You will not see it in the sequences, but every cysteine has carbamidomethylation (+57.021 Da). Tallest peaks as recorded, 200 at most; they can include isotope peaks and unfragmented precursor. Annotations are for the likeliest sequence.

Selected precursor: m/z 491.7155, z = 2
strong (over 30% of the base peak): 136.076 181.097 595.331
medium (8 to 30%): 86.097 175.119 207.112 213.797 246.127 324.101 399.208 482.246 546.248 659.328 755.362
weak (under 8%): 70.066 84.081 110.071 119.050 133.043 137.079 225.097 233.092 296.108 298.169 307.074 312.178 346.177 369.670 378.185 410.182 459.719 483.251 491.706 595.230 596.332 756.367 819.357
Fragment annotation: 86.097 Imm-L/I | 110.071 Imm-H | 133.043 Imm-C(cam) | 136.076 Imm-Y | 137.079 Imm-Y isotope | 175.119 y1 | 225.097 internal SH | 296.108 a2 | 312.178 y2 | 324.101 b2 | 378.185 y6-CH4SO(2+) | 399.208 y3 | 410.182 y6(2+) | 482.246 y4-CH4SO | 483.251 y4-CH4SO isotope | 546.248 y4 | 595.331 y5-CH4SO | 596.332 y5-CH4SO isotope | 659.328 y5 | 755.362 y6-CH4SO | 756.367 y6-CH4SO isotope | 819.357 y6
Possible sequences:
#1 YCLM[Oxidation]SHR	0.99
Modifications: oxidation on M4 | Chemical formula: C40H63N13O12S2 | Observed mass: 981.416 Da | Stretches of unproven order: none

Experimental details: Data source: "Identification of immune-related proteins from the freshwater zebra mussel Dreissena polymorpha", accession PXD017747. The sample analysed here came from Dreissena polymorpha. The protease here was trypsin. Analysis was carried out on Q Exactive HF.